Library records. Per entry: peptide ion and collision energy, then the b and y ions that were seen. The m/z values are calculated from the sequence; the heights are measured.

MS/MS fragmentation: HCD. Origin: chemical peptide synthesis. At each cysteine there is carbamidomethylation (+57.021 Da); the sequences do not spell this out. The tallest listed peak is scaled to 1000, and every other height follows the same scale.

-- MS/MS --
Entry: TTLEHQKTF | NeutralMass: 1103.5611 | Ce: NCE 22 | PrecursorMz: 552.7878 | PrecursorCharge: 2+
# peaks
* Mz:939.4894; relInt:45; assignment:b8
* Mz:902.4730; relInt:203; assignment:y7
* Mz:838.4418; relInt:432; assignment:b7
* Mz:789.3890; relInt:156; assignment:y6
* Mz:710.3468; relInt:144; assignment:b6
* Mz:660.3464; relInt:210; assignment:y5
* Mz:582.2882; relInt:105; assignment:b5
* Mz:523.2875; relInt:128; assignment:y4
* Mz:502.2640; relInt:133; assignment:y8++
* Mz:470.2484; relInt:1000; assignment:b8++
* Mz:451.7402; relInt:274; assignment:y7++
* Mz:445.2293; relInt:92; assignment:b4
* Mz:419.7245; relInt:80; assignment:b7++
* Mz:395.2289; relInt:71; assignment:y3
* Mz:316.1867; relInt:37; assignment:b3
* Mz:267.1339; relInt:331; assignment:y2
* Mz:203.1026; relInt:163; assignment:b2
* Mz:166.0863; relInt:92; assignment:y1

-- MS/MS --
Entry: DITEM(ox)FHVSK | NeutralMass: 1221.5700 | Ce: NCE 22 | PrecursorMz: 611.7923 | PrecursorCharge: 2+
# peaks
* Mz:1076.4717; relInt:64; assignment:b9
* Mz:994.4662; relInt:580; assignment:y8
* Mz:989.4397; relInt:219; assignment:b8
* Mz:893.4186; relInt:222; assignment:y7
* Mz:890.3713; relInt:88; assignment:b7
* Mz:764.3760; relInt:136; assignment:y6
* Mz:617.3406; relInt:63; assignment:y5
* Mz:554.2788; relInt:142; assignment:y9++
* Mz:497.7368; relInt:1000; assignment:y8++
* Mz:470.2722; relInt:96; assignment:y4
* Mz:459.2086; relInt:59; assignment:b4
* Mz:333.2133; relInt:131; assignment:y3
* Mz:330.1660; relInt:92; assignment:b3
* Mz:234.1448; relInt:238; assignment:y2
* Mz:229.1183; relInt:291; assignment:b2
* Mz:147.1128; relInt:134; assignment:y1

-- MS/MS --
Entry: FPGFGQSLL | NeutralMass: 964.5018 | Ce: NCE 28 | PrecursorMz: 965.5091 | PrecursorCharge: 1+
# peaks
* Mz:834.4145; relInt:598; assignment:b8
* Mz:818.4407; relInt:1000; assignment:y8
* Mz:721.3304; relInt:350; assignment:b7
* Mz:634.2984; relInt:506; assignment:b6
* Mz:449.2183; relInt:235; assignment:b4
* Mz:302.1499; relInt:350; assignment:b3
* Mz:245.1284; relInt:124; assignment:b2

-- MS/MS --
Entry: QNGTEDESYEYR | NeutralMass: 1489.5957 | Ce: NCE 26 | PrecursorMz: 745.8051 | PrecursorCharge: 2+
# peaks
* Mz:1362.5444; relInt:79; assignment:y11
* Mz:1248.5015; relInt:561; assignment:y10
* Mz:1191.4800; relInt:149; assignment:y9
* Mz:1090.4324; relInt:600; assignment:y8
* Mz:961.3898; relInt:1000; assignment:y7
* Mz:846.3629; relInt:493; assignment:y6
* Mz:774.2900; relInt:19; assignment:b7
* Mz:717.3203; relInt:738; assignment:y5
* Mz:681.7759; relInt:35; assignment:y11++
* Mz:645.2474; relInt:36; assignment:b6
* Mz:630.2882; relInt:380; assignment:y4
* Mz:624.7544; relInt:37; assignment:y10++
* Mz:596.2437; relInt:16; assignment:y9++
* Mz:530.2205; relInt:43; assignment:b5
* Mz:467.2249; relInt:329; assignment:y3
* Mz:401.1779; relInt:55; assignment:b4
* Mz:338.1823; relInt:503; assignment:y2
* Mz:300.1302; relInt:51; assignment:b3
* Mz:243.1088; relInt:252; assignment:b2
* Mz:175.1190; relInt:152; assignment:y1

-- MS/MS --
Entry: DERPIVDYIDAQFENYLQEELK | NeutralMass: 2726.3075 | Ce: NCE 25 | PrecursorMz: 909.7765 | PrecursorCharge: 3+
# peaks
* Mz:1626.7646; relInt:147; assignment:y13
* Mz:1440.7006; relInt:225; assignment:y11
* Mz:1415.6802; relInt:454; assignment:b12
* Mz:1312.6420; relInt:928; assignment:y10
* Mz:1287.6216; relInt:382; assignment:b11
* Mz:1216.5845; relInt:562; assignment:b10
* Mz:1165.5735; relInt:908; assignment:y9
* Mz:1101.5575; relInt:654; assignment:b9
* Mz:1036.5310; relInt:745; assignment:y8
* Mz:988.4734; relInt:1000; assignment:b8
* Mz:984.9523; relInt:503; assignment:b16++
* Mz:922.4880; relInt:425; assignment:y7
* Mz:846.3992; relInt:101; assignment:b14++
* Mz:825.4101; relInt:728; assignment:b7
* Mz:781.8779; relInt:219; assignment:b13++
* Mz:759.4247; relInt:792; assignment:y6
* Mz:720.8539; relInt:89; assignment:y11++
* Mz:710.3832; relInt:439; assignment:b6
* Mz:708.3437; relInt:291; assignment:b12++
* Mz:656.8246; relInt:99; assignment:y10++
* Mz:646.3406; relInt:633; assignment:y5
* Mz:644.3144; relInt:566; assignment:b11++
* Mz:611.3148; relInt:212; assignment:b5
* Mz:608.7958; relInt:586; assignment:b10++
* Mz:551.2824; relInt:305; assignment:b9++
* Mz:518.2820; relInt:563; assignment:y4
* Mz:494.7404; relInt:354; assignment:b8++
* Mz:401.1779; relInt:159; assignment:b3
* Mz:389.2395; relInt:260; assignment:y3
* Mz:260.1969; relInt:360; assignment:y2
* Mz:147.1128; relInt:499; assignment:y1

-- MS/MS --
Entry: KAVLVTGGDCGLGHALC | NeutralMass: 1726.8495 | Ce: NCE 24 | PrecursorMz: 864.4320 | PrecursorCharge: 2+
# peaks
* Mz:1599.7617; relInt:23; assignment:y16
* Mz:1528.7246; relInt:40; assignment:y15
* Mz:1436.7314; relInt:21; assignment:b15
* Mz:1429.6562; relInt:114; assignment:y14
* Mz:1365.6943; relInt:37; assignment:b14
* Mz:1316.5721; relInt:149; assignment:y13
* Mz:1228.6354; relInt:66; assignment:b13
* Mz:1217.5038; relInt:417; assignment:y12
* Mz:1171.6140; relInt:81; assignment:b12
* Mz:1116.4561; relInt:204; assignment:y11
* Mz:1059.4346; relInt:66; assignment:y10
* Mz:1002.4131; relInt:26; assignment:y9
* Mz:1001.5084; relInt:20; assignment:b10
* Mz:887.3862; relInt:104; assignment:y8
* Mz:841.4778; relInt:112; assignment:b9
* Mz:800.3845; relInt:28; assignment:y16++
* Mz:775.4114; relInt:1000; assignment:b16++
* Mz:764.8660; relInt:30; assignment:y15++
* Mz:727.3556; relInt:43; assignment:y7
* Mz:726.4509; relInt:15; assignment:b8
* Mz:718.8694; relInt:602; assignment:b15++
* Mz:683.3508; relInt:296; assignment:b14++
* Mz:670.3341; relInt:18; assignment:y6
* Mz:612.4079; relInt:148; assignment:b6
* Mz:586.3106; relInt:10; assignment:b12++
* Mz:557.2501; relInt:99; assignment:y5
* Mz:511.3603; relInt:394; assignment:b5
* Mz:500.2286; relInt:59; assignment:y4
* Mz:412.2918; relInt:223; assignment:b4
* Mz:363.1697; relInt:58; assignment:y3
* Mz:299.2078; relInt:129; assignment:b3
* Mz:292.1326; relInt:57; assignment:y2
* Mz:200.1394; relInt:34; assignment:b2
* Mz:179.0485; relInt:88; assignment:y1

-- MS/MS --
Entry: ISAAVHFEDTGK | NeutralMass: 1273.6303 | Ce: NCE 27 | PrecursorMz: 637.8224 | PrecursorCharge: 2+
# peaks
* Mz:1161.5535; relInt:191; assignment:y11
* Mz:1128.5320; relInt:72; assignment:b11
* Mz:1074.5215; relInt:271; assignment:y10
* Mz:1071.5105; relInt:60; assignment:b10
* Mz:1003.4843; relInt:194; assignment:y9
* Mz:970.4629; relInt:322; assignment:b9
* Mz:932.4472; relInt:393; assignment:y8
* Mz:855.4359; relInt:65; assignment:b8
* Mz:833.3788; relInt:867; assignment:y7
* Mz:726.3933; relInt:54; assignment:b7
* Mz:696.3199; relInt:379; assignment:y6
* Mz:581.2804; relInt:1000; assignment:y11++
* Mz:579.3250; relInt:141; assignment:b6
* Mz:549.2515; relInt:103; assignment:y5
* Mz:537.7643; relInt:561; assignment:y10++
* Mz:502.2458; relInt:196; assignment:y9++
* Mz:466.7273; relInt:98; assignment:y8++
* Mz:442.2660; relInt:105; assignment:b5
* Mz:420.2089; relInt:75; assignment:y4
* Mz:417.1931; relInt:143; assignment:y7++
* Mz:343.1976; relInt:263; assignment:b4
* Mz:305.1819; relInt:426; assignment:y3
* Mz:272.1605; relInt:120; assignment:b3
* Mz:204.1343; relInt:102; assignment:y2
* Mz:201.1234; relInt:154; assignment:b2
* Mz:147.1128; relInt:115; assignment:y1

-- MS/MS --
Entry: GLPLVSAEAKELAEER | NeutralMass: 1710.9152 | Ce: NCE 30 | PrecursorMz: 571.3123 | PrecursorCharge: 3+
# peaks
* Mz:1331.6802; relInt:12; assignment:y12
* Mz:1232.6117; relInt:82; assignment:y11
* Mz:1145.5797; relInt:27; assignment:y10
* Mz:1074.5426; relInt:50; assignment:y9
* Mz:945.5000; relInt:64; assignment:y8
* Mz:874.4629; relInt:73; assignment:y7
* Mz:771.4121; relInt:647; assignment:y14++
* Mz:746.3679; relInt:222; assignment:y6
* Mz:722.8857; relInt:404; assignment:y13++
* Mz:666.3437; relInt:1000; assignment:y12++
* Mz:640.3665; relInt:12; assignment:b13++
* Mz:617.3253; relInt:362; assignment:y5
* Mz:616.8095; relInt:441; assignment:y11++
* Mz:573.2935; relInt:69; assignment:y10++
* Mz:537.7749; relInt:34; assignment:y9++
* Mz:504.2412; relInt:108; assignment:y4
* Mz:473.2536; relInt:116; assignment:y8++
* Mz:437.7351; relInt:37; assignment:y7++
* Mz:433.2041; relInt:58; assignment:y3
* Mz:381.2496; relInt:12; assignment:b4
* Mz:304.1616; relInt:111; assignment:y2
* Mz:268.1656; relInt:32; assignment:b3
* Mz:175.1190; relInt:45; assignment:y1
* Mz:171.1128; relInt:94; assignment:b2

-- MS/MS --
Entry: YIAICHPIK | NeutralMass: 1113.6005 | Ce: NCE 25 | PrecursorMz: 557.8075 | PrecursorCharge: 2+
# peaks
* Mz:968.5023; relInt:52; assignment:b8
* Mz:951.5444; relInt:52; assignment:y8
* Mz:838.4604; relInt:1000; assignment:y7
* Mz:767.4233; relInt:193; assignment:y6
* Mz:758.3654; relInt:24; assignment:b6
* Mz:654.3392; relInt:155; assignment:y5
* Mz:494.3085; relInt:30; assignment:y4
* Mz:476.2758; relInt:96; assignment:y8++
* Mz:419.7338; relInt:190; assignment:y7++
* Mz:357.2496; relInt:78; assignment:y3
* Mz:348.1918; relInt:108; assignment:b3
* Mz:277.1547; relInt:272; assignment:b2
* Mz:147.1128; relInt:67; assignment:y1

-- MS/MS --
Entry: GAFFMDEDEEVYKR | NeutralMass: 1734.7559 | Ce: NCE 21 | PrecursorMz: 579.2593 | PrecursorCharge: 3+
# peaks
* Mz:1182.5273; relInt:8; assignment:y9
* Mz:1067.5004; relInt:6; assignment:y8
* Mz:938.4578; relInt:14; assignment:y7
* Mz:823.4308; relInt:8; assignment:y6
* Mz:804.3560; relInt:417; assignment:y12++
* Mz:730.8218; relInt:1000; assignment:y11++
* Mz:694.3882; relInt:8; assignment:y5
* Mz:657.2875; relInt:932; assignment:y10++
* Mz:591.7673; relInt:302; assignment:y9++
* Mz:554.2432; relInt:21; assignment:b5
* Mz:534.2538; relInt:45; assignment:y8++
* Mz:469.7325; relInt:13; assignment:y7++
* Mz:466.2773; relInt:16; assignment:y3
* Mz:423.2027; relInt:44; assignment:b4
* Mz:412.2191; relInt:10; assignment:y6++
* Mz:347.6978; relInt:5; assignment:y5++
* Mz:276.1343; relInt:192; assignment:b3
* Mz:175.1190; relInt:22; assignment:y1
* Mz:129.0659; relInt:75; assignment:b2